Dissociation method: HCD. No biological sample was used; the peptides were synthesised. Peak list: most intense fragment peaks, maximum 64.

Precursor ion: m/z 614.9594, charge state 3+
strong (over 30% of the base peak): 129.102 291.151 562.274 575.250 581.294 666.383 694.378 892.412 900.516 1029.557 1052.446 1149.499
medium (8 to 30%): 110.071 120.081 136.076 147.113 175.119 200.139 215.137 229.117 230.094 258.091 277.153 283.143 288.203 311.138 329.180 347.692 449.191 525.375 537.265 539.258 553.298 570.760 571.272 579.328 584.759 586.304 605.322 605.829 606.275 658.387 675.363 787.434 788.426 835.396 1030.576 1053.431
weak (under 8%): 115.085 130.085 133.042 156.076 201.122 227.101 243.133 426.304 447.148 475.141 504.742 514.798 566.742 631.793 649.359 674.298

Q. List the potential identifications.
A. RWTHLPC[Carbamidomethyl]GC[Carbamidomethyl]IINC[Carbamidomethyl]R
Estimated probability: 99%

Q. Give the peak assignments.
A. 110.07 [H immonium]; 133.04 [C(cam) immonium]; 175.12 [y1]; 230.09 [internal PC[Carbamidomethyl]-CO]; 258.09 [internal PC[Carbamidomethyl]]; 291.15 [b4²⁺]; 347.69 [b5²⁺]; 449.19 [y3]; 475.14 [internal PC[Carbamidomethyl]GC[Carbamidomethyl]]; 504.74 [b8²⁺]; 553.30 [a4]; 562.27 [y4]; 566.74 [y9-NH3²⁺]; 575.25 [y9²⁺]; 581.29 [b4]; 584.76 [b9²⁺]; 631.79 [y10²⁺]; 666.38 [a5]; 675.36 [y5]; 694.38 [b5]; 835.40 [y6]; 892.41 [y7]; 1052.45 [y8]; 1149.50 [y9]

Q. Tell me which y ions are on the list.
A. y1, y3, y4, y5, y6, y7, y8, y9 and y10.

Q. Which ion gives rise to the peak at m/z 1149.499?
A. At m/z 1149.499: y9, corresponding to the last 9 residues (PCGCIINCR), charge 1+.

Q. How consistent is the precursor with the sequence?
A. Calc. m/z 614.9606, error -2.0 ppm.